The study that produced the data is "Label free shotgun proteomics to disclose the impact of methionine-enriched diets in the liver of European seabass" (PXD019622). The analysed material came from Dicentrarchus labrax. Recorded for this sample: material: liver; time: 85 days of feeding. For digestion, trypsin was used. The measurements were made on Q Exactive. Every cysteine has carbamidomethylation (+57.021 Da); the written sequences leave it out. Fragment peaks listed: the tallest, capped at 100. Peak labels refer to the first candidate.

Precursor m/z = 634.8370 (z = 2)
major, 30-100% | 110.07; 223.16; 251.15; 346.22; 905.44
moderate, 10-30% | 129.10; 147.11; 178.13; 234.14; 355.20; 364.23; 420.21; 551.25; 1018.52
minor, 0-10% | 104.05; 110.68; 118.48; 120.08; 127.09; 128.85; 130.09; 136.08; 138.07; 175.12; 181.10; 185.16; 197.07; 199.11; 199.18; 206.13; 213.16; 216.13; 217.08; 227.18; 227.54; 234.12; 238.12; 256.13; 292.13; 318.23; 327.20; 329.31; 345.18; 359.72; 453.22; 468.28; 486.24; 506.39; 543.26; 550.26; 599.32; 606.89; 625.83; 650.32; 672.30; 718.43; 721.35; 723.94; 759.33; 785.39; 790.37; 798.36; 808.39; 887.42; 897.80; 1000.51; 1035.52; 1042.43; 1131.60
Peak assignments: 147.11 is y1 | 234.14 is y2 | 420.21 is y4 | 551.25 is y5 | 650.32 is y6 | 721.35 is y7 | 808.39 is y8 | 905.44 is y9 | 453.22 is y9++ | 1018.52 is y10 | 1131.60 is y11 | 251.15 is b2 | 364.23 is b3 | 718.43 is b7 | 359.72 is b7++ | 1035.52 is b10 | 129.10 is y1-H2O | 130.09 is y1-NH3 | 216.13 is y2-H2O | 345.18 is y3-H2O | 790.37 is y8-H2O | 887.42 is y9-H2O | 1000.51 is y10-H2O | 346.22 is b3-H2O | 223.16 is a2 | 625.83 is prec-H2O++ | 199.18 is int(LL-CO) | 217.08 is int(ES) | 227.18 is int(LL) | 238.12 is int(PSA-H2O) | 256.13 is int(PSA) | 355.20 is int(PSAV) | 486.24 is int(PSAVM) | 543.26 is int(PSAVMG) | 104.05 is Imm-M | 110.07 is Imm-H
Possible peptides:
1. HLLPSAVMGESK [high, 99%]
Precursor mass error: -0.0 ppm
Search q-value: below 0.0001
From protein: 14-3-3 protein epsilon (ywhae1, A0A8P4GQE6)
Position in protein: 107-118
Neutral mass: 1267.659 Da
Residues the ladder does not order: G9-E10